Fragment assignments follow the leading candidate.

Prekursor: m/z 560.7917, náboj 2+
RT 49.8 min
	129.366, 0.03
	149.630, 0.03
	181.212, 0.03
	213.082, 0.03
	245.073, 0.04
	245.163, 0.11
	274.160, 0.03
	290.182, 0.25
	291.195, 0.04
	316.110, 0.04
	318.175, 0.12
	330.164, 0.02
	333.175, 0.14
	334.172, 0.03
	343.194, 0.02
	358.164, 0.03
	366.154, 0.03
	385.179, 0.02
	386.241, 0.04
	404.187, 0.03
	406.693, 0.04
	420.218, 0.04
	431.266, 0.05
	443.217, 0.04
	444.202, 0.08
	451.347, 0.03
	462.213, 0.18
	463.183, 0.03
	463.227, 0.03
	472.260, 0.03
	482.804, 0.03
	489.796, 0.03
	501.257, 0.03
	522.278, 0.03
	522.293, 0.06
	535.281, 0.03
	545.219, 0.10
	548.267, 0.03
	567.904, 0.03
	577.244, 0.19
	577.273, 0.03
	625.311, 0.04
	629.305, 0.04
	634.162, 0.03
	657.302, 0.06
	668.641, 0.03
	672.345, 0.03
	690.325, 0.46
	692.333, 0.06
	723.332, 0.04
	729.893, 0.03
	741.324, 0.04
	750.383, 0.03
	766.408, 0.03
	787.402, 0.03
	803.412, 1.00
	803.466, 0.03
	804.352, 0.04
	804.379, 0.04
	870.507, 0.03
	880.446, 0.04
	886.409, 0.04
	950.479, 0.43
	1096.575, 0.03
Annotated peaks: 290.182 a(2); 316.110 DEA internal; 318.175 b(2); 333.175 y(3); 431.266 b(3); 444.202 y(4)-18; 462.213 y(4); 577.244 y(5); 690.325 y(6); 803.412 y(7); 950.479 y(8)
Leading candidate: [Carbamidomethyl]-LFILDEADK [85%]
Mods: carbamidomethylation on the N-terminus; Chemical formula: C51H81N11O17; Precursor mass error: -11.0 ppm; Cleavages seen: 6 of 8; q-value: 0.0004; Precursor neutral mass: 1119.569 Da; Order taken from the database: A7-K9

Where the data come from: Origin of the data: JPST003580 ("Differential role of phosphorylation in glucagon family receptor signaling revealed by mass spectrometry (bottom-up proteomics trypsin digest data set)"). Sampled organism(s): Homo sapiens. Conditions of this sample: strain: FreeStyle 293-F; material: cells; treatment: vehicle (DMSO); time: 10 min. Proteolysis: trypsin.